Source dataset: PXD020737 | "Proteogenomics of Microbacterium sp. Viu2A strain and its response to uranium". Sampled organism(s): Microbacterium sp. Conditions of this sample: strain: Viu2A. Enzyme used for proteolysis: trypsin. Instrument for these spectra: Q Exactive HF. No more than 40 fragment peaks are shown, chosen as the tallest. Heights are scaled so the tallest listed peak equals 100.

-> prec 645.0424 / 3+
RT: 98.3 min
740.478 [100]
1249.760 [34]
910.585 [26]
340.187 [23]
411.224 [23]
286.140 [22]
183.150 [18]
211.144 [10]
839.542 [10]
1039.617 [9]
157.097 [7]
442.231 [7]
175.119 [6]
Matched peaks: y1 (175.119), y6 (740.478), y7 (839.542), y8 (910.585), y9 (1039.617), y11 (1249.760), b3 (286.140), b5 (442.231), internal GV (157.097), internal LP-CO (183.150), internal LP (211.144), internal ELP (340.187), internal PLEA (411.224)
Peptide call: GDLGVELPLEAVPIVQKR, high, 90%
Formula: C87H149N23O26
Explained intensity: 100%
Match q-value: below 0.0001
Observed mass: 1932.105 Da